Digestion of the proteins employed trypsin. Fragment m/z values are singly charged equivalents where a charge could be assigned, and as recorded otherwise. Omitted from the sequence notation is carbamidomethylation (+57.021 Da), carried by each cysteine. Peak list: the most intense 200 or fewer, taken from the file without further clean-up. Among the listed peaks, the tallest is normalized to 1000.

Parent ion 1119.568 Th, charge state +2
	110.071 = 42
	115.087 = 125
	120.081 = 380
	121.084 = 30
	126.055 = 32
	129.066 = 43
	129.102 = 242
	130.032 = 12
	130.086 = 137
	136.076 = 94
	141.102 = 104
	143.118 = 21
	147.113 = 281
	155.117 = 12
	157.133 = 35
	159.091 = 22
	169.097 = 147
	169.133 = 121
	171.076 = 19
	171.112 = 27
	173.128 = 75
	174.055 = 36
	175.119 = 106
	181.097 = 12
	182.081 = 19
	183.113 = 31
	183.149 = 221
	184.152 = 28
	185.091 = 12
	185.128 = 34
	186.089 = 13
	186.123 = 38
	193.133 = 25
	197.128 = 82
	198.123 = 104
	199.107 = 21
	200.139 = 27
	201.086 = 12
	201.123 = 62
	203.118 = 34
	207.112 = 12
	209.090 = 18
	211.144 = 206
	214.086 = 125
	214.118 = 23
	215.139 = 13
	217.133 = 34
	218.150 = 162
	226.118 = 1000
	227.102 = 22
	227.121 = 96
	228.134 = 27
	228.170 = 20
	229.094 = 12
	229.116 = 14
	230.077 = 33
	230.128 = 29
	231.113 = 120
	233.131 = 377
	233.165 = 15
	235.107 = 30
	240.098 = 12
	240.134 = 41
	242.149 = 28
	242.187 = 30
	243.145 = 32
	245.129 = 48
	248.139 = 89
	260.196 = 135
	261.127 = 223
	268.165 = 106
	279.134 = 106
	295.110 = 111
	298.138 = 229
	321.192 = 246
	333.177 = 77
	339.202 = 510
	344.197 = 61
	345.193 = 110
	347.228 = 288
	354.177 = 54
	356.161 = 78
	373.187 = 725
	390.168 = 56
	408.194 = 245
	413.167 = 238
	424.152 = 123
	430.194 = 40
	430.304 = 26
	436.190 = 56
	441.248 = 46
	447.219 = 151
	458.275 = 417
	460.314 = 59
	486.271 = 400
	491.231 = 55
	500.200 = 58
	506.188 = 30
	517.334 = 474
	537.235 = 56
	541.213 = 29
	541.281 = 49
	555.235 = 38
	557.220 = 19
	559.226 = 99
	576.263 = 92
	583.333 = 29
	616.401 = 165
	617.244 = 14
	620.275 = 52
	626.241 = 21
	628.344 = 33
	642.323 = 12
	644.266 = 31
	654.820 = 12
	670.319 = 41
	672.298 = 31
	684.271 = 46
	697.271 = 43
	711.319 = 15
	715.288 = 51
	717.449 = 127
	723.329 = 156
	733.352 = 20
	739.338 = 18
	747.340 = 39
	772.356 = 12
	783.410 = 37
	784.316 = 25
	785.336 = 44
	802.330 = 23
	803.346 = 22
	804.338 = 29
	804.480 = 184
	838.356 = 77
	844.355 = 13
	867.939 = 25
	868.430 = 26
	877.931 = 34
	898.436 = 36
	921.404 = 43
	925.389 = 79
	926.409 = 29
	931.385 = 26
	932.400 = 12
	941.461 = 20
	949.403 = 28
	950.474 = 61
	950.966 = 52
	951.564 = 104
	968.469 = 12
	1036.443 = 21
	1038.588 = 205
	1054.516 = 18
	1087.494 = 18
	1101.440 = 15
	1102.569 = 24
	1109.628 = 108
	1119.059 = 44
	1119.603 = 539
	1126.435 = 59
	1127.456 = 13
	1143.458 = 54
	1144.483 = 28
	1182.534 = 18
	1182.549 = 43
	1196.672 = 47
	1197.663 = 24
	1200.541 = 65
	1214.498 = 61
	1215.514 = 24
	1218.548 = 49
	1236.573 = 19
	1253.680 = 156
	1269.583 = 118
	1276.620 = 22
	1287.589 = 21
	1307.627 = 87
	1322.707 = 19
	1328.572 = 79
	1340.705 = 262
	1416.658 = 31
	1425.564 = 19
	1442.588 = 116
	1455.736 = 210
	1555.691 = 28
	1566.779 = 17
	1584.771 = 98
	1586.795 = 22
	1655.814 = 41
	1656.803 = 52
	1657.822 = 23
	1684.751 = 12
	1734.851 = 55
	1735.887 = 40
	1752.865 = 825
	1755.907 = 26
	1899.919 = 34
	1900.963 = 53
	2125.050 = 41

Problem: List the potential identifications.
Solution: LPQFPAEDSGSASFSTVGLSLK
Estimated confidence: high, 99%

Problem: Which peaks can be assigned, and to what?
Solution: imm. F (120.081), imm. F isotope (121.084), y1-H2O+ (129.102), y1-NH3+ (130.086), internal PA-CO (141.102), internal GL-CO (143.118), y1+ (147.113), internal PA (169.097), internal GL (171.112), internal TV-CO (173.128), internal TV-H2O (183.113), a2+ (183.149), a2+ isotope (184.152), b2-H2O+ (193.133), internal PQ-CO (198.123), internal AE (201.086), internal TV (201.123), internal SF-CO (207.112), b2+ (211.144), internal FP-CO (217.133), internal PQ (226.118), internal PQ isotope (227.121), internal SF (235.107), y2-H2O+ (242.187), internal FP (245.129), y2+ (260.196), internal PAE (298.138), b3-H2O+ (321.192), b3+ (339.202), y3+ (347.228), internal PQF (373.187), internal PAED (413.167), a4+ (458.275), y4+ (460.314), b4+ (486.271), internal PAEDS (500.200), y5+ (517.334), internal PQFPA (541.281), internal PAEDSG (557.220), b5+ (583.333), y6+ (616.401), internal PQFPAE (670.319), y7+ (717.449), b7+ (783.410), y8+ (804.480), y18-H2O++ (867.939), y18-NH3++ (868.430), b8+ (898.436), y19-H2O++ (941.461), y19++ (950.474), y9+ (951.564), y10+ (1038.588), y21-NH3++ (1054.516), y11+ (1109.628), b12-H2O+ (1182.549), b12+ (1200.541), y13+ (1253.680), b13-H2O+ (1269.583), b13+ (1287.589), y14-H2O+ (1322.707), y14+ (1340.705), b14-H2O+ (1416.658), y15+ (1455.736), y16-H2O+ (1566.779), y16+ (1584.771), y17+ (1655.814), y17+ isotope (1656.803), y18-H2O+ (1734.851), y18+ (1752.865), y19+ (1899.919), y21+ (2125.050)

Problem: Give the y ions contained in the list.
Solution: y1, y2, y3, y4, y5, y6, y7, y8, y9, y10, y11, y13, y14, y15, y16, y17, y18, y19 and y21.

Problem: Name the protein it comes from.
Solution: Golgi-specific brefeldin A-resistance guanine nucleotide exchange factor 1 (LOC118272124, A0A9R0DMM1, Spodoptera frugiperda), residues 198 to 219.

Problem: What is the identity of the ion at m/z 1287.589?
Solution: The ion b13+ gives the peak at m/z 1287.589; it corresponds to the first 13 residues (LPQFPAEDSGSAS), charge 1+.

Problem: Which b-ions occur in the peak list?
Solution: b2, b3, b4, b5, b7, b8, b12 and b13.